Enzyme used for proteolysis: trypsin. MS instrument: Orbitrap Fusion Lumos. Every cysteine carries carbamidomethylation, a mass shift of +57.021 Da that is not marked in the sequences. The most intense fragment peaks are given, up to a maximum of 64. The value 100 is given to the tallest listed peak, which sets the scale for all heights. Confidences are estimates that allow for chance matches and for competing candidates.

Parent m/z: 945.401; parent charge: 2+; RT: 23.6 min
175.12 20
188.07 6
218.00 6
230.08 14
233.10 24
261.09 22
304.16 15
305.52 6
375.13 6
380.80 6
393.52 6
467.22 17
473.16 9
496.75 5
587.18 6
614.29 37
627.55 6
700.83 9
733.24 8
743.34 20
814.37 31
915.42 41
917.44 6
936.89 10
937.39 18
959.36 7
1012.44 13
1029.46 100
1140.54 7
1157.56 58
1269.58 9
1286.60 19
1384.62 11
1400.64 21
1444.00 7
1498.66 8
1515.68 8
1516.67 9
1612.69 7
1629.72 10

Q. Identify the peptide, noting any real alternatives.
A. MENDNEKNTAEFYER
P(correct): 99%

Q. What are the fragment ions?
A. 175.12 y(1); 230.08 int(ND); 233.10 a(2); 261.09 b(2); 304.16 y(2); 375.13 b(3); 467.22 y(3); 473.16 int(ENDN); 587.18 b(5)-17; 614.29 y(4); 700.83 y(11)^2; 733.24 b(6); 743.34 y(5); 814.37 y(6); 915.42 y(7); 936.89 parent-17^2; 937.39 parent-17^2 iso1; 1012.44 y(8)-17; 1029.46 y(8); 1140.54 y(9)-17; 1157.56 y(9); 1269.58 y(10)-17; 1286.60 y(10); 1400.64 y(11); 1515.68 y(12); 1612.69 y(13)-17; 1629.72 y(13)

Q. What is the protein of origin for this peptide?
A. DUF493 family protein (Fjoh_0133, A5FNQ0), residues 1 to 15.

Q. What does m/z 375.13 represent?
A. For m/z 375.13, the assignment is b(3): the first 3 residues (MEN), charge 1+.

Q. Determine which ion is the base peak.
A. The peak at m/z 1029.46 belongs to y(8), i.e. the last 8 residues (NTAEFYER), charge 1+.

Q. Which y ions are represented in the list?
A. y1, y2, y3, y4, y5, y6, y7, y8, y9, y10, y11, y12 and y13.